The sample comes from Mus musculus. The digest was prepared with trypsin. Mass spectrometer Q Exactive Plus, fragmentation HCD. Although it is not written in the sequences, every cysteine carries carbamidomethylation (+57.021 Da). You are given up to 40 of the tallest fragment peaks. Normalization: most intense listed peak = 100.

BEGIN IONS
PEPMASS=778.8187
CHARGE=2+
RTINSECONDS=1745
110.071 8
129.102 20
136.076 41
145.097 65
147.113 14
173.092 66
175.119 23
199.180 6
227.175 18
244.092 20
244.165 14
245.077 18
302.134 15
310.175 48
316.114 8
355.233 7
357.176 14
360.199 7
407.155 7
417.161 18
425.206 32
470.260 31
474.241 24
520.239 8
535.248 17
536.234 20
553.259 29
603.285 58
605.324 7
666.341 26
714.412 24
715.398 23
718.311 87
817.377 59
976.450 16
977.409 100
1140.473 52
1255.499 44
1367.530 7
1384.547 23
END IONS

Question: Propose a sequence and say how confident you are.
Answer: TAEDYCVDENGQR
ID confidence: confident, 99%

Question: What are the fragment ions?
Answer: 136.076 [imm. Y], 145.097 [a(2)], 173.092 [b(2)], 175.119 [y(1)], 244.092 [int EN], 245.077 [int ED], 302.134 [b(3)], 316.114 [int AED], 360.199 [y(3)], 417.161 [b(4)], 474.241 [y(4)], 603.285 [y(5)], 718.311 [y(6)], 817.377 [y(7)], 977.409 [y(8)], 1140.473 [y(9)], 1255.499 [y(10)], 1384.547 [y(11)]